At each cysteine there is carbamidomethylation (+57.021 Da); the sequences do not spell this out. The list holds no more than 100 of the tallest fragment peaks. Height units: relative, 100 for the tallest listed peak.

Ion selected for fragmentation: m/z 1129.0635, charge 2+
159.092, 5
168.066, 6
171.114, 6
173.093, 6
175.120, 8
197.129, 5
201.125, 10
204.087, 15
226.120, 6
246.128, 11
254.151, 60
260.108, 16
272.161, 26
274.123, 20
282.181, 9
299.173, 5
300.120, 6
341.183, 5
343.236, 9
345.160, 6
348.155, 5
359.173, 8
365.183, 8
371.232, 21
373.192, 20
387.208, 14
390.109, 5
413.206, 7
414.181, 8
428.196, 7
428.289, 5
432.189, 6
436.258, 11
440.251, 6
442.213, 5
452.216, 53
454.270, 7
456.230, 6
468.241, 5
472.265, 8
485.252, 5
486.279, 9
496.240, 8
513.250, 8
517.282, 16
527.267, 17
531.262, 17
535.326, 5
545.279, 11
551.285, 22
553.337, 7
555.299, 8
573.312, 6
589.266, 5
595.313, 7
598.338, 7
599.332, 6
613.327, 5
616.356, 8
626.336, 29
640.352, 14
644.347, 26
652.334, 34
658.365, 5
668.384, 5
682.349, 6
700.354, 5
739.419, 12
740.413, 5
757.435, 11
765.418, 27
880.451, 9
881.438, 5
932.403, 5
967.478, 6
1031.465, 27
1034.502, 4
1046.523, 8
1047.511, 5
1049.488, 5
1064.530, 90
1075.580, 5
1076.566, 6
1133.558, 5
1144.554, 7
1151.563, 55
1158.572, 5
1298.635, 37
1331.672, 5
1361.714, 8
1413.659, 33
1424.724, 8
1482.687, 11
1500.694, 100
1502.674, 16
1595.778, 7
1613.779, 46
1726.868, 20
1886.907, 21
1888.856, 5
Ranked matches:
- ATVVCLISDFSPSDLTVSW[Dioxidation]K [very likely]
Modifications: dioxidation on W19
Formula: C100H157N23O34S
Calculated mass: 2256.0984 Da
Mass error: +6.2 ppm
Bonds covered: 17 of 19
Measured neutral mass: 2256.112 Da
Stretches of unproven order: A1-T2, W19-K20
Interpreted peaks: y2 = 365.183, y3 = 452.216, y4 = 551.285, y5 = 652.334, y6 = 765.418, y7 = 880.451, y8 = 967.478, y9 = 1064.530, y10 = 1151.563, y11 = 1298.635, y12 = 1413.659, y13 = 1500.694, y14 = 1613.779, y15 = 1726.868, y16 = 1886.907, b2 = 173.093, b3 = 272.161, b4 = 371.232, b5 = 531.262, b6 = 644.347, b7 = 757.435, y2-NH3 = 348.155, y9-H2O = 1046.523, y9-NH3 = 1047.511, y10-H2O = 1133.558, y13-H2O = 1482.687, y14-H2O = 1595.778, y18-NH3++ = 1034.502, b3-H2O = 254.151, b5-H2O = 513.250, b6-H2O = 626.336, b7-H2O = 739.419, a4 = 343.236, a6 = 616.356, TV internal = 201.125, CL-CO internal = 246.128, VC internal = 260.108, CL internal = 274.123, PSD internal = 300.120, VCL internal = 373.192, CLI internal = 387.208, PSDL internal = 413.206, VVCL internal = 472.265, VCLI internal = 486.279, PSDLTV internal = 613.327, imm. W = 159.092

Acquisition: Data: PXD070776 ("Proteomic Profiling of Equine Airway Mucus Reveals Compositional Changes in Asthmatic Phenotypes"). Sample organism: Equus caballus. Recorded for this sample: material: airway mucus from bronchoalveolar lavage fluid; extract: Alcian Blue precipitated mucus pellet, FASP tryptic digest. Protein digestion was performed with trypsin. Note that the data were acquired on Q Exactive HF with HCD fragmentation.